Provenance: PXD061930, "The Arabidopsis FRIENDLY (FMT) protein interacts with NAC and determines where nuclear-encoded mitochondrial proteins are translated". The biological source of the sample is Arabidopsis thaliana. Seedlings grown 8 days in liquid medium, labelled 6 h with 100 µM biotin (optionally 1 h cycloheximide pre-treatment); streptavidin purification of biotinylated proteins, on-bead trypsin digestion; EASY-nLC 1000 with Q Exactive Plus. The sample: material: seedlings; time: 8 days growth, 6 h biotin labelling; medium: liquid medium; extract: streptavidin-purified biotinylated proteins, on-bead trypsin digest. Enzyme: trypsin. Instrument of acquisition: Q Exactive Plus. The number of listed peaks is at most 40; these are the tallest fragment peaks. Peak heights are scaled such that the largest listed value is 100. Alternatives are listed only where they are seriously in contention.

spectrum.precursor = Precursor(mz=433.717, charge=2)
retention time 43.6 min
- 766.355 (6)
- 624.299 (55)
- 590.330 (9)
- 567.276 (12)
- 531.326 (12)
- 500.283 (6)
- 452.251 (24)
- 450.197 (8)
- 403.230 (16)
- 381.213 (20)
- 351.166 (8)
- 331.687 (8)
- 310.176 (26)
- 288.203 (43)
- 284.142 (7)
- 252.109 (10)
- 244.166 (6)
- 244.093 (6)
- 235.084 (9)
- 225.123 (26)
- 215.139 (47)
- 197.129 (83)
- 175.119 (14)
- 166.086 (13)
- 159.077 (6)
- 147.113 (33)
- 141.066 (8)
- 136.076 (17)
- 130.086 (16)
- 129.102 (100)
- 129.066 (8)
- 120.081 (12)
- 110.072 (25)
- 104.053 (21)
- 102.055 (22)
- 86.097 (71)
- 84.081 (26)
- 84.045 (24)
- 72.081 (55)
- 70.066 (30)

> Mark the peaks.
147.113,y1
310.176,y2
381.213,y3
452.251,y4
567.276,y5
284.142,y5²⁺
624.299,y6
129.102,y1-H2O
130.086,y1-NH3
225.123,b2-H2O
102.055,a1
215.139,a2
244.093,int GN[Deamidated]A
84.045,imm E-H2O
84.081,imm K-NH3
86.097,imm L/I
136.076,imm Y

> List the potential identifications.
ELGN[Deamidated]AAYK - firm

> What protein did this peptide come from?
Hsp70-Hsp90 organizing protein 1 (HOP1, Q9LNB6), residues 249 to 256 (shared; other genes: 4).

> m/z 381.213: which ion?
At m/z 381.213: y3, corresponding to the last 3 residues (AYK), charge 1+.

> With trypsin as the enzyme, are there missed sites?
Zero missed sites.

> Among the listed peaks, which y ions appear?
y1, y2, y3, y4, y5 and y6.